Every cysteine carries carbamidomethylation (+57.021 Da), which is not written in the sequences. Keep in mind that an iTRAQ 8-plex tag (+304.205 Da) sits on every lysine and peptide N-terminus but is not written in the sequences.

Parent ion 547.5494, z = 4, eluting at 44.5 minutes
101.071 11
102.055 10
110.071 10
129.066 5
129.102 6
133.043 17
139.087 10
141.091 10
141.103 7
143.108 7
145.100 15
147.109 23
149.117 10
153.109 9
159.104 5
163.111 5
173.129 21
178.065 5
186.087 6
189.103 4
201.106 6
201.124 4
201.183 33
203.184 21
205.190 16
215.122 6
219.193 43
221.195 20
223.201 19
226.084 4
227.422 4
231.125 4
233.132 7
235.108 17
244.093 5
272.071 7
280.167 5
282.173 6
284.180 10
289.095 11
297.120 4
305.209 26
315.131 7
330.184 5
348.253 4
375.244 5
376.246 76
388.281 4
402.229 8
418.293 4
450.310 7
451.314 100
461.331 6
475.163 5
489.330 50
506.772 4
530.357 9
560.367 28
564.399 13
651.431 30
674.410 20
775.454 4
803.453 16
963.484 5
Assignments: 451.314 y1 +K; 564.399 y2 +I; 651.431 y3 +S; 376.246 b1 +A; 489.330 b2 +I; 560.367 b3 +A; 674.410 b4 +N; 803.453 b5 +E; 963.484 b6 +C; 348.253 a1; 461.331 a2; 775.454 a5; 297.120 internal ANE-H2O; 315.131 internal ANE; 101.071 Q immonium; 102.055 E immonium; 133.043 C(cam) immonium; 305.209 tag ion
Assignment: AIANECQANFISIK
Estimated confidence: good, 90%
Other contenders: none
Chemical formula: C82[13C]14H159N25[15N]2O28S; Precursor mass error: -13.4 ppm; Share of listed intensity explained: 48%; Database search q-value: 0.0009; Precursor neutral mass: 2186.168 Da

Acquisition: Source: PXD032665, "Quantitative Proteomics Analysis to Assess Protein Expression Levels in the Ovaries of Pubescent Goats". Material from Capra hircus was analysed. Recorded for this sample: strain: Anhui white goat; material: ovary; itraq mix: prepubertal and pubertal ovaries. The protein sample was treated with trypsin for digestion. Acquired on Q Exactive HF.